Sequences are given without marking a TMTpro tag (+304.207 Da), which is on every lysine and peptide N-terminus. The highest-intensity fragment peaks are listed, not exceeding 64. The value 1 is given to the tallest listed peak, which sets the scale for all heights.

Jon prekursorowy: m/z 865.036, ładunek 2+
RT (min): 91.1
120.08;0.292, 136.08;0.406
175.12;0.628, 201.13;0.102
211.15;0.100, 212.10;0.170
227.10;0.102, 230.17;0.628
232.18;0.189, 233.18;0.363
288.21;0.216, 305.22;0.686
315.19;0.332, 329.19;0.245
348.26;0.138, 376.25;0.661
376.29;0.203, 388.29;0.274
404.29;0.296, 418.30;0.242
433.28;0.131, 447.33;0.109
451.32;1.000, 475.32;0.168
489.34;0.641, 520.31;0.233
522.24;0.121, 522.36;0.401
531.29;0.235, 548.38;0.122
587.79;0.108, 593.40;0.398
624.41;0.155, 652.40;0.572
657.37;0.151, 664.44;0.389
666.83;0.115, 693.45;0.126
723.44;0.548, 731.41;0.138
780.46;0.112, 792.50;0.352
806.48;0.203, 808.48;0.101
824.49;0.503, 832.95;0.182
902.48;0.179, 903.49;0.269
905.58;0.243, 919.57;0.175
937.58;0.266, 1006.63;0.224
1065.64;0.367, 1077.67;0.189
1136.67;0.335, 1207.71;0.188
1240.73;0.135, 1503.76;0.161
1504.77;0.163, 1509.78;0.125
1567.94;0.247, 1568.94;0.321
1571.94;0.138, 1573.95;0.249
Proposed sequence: ALYATLQAAAK, 99%
PTMs: only the fixed ones; Molecular formula: C67[13C]14H135N15[15N]4O21; Calculated mass: 1728.0431 Da; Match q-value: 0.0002; Protein match: PNMA family member 8B (Pnma8b, G3X9N3); Position in protein: 217-227; Precursor neutral mass: 1728.057 Da
Peak annotations: y1 at 451.32; whole tag at 305.22; b1 at 376.25; b2 at 489.34; b3 at 652.40; b4 at 723.44; b5 at 824.49; imm. Y at 136.08; y2 at 522.36; y3 at 593.40; y4 at 664.44; b7 at 1065.64; y5 at 792.50; b8 at 1136.67; b6 at 937.58; y6 at 905.58; y7 at 1006.63; b5-H2O at 806.48; y8 at 1077.67; b9 at 1207.71; b6-H2O at 919.57; a3 at 624.41; a1 at 348.26; y9 at 1240.73

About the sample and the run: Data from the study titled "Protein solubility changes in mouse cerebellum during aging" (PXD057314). The sample was sourced from Mus musculus. Conditions of this sample: run type: fraction series; material: cerebellum; fraction: 42. Digestion of the proteins employed trypsin. Spectra were recorded on Orbitrap Exploris 480 using HCD fragmentation.